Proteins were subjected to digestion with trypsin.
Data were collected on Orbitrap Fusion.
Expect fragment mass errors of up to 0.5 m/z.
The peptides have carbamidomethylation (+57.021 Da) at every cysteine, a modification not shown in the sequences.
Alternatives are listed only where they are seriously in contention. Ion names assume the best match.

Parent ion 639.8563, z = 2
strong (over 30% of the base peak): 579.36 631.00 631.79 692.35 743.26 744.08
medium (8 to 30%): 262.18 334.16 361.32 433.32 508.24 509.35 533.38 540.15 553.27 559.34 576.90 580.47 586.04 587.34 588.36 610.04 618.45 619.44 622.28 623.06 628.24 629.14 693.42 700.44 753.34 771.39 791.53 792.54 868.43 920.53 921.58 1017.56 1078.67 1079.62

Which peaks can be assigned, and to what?
262.18 = y2+; 361.32 = y3+; 508.24 = y4+; 579.36 = y5+; 692.35 = y6+; 791.53 = y7+; 920.53 = y8+; 1078.67 = y10+; 587.34 = b6+; 700.44 = b7+; 771.39 = b8+; 1017.56 = b10+; 559.34 = a6+; 631.00 = prec-H2O++; 509.35 = y4+ M+1; 580.47 = y5+ M+1; 693.42 = y6+ M+1

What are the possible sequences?
1. ISGTEVLAFVSR 0.99